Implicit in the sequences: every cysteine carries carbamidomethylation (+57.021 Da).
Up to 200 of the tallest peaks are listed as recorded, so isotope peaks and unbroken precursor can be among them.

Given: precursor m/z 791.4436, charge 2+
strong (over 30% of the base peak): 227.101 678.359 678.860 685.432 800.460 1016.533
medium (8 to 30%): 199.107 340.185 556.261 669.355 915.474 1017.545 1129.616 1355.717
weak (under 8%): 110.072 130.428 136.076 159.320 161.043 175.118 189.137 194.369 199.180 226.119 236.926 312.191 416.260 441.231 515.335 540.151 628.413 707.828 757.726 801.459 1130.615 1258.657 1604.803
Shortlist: {"LLPELTDN[+0.9840]GLVAVAR": "99%"}
Mods: deamidation on N8
Formula: C70H120N18O23
Theoretical neutral mass: 1580.8774 Da
Matched intensity: 83%
Backbone bonds with an ion: 9 of 14
Neutral mass: 1580.873 Da
Annotation: 175.118 -> y(1) | 199.107 -> int PE-CO | 199.180 -> a(2) | 227.101 -> int PE | 340.185 -> int LPE | 416.260 -> y(4) | 441.231 -> int PELT | 556.261 -> int PELTD | 628.413 -> y(6) | 669.355 -> y(13)-H2O++ | 678.359 -> y(13)++ | 678.860 -> y(13)++ isotope | 685.432 -> y(7) | 800.460 -> y(8) | 801.459 -> y(8) isotope | 1016.533 -> y(10) | 1129.616 -> y(11) | 1130.615 -> y(11) isotope | 1258.657 -> y(12) | 1355.717 -> y(13)

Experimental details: Source organism: Homo sapiens. Method used for fragmentation: HCD.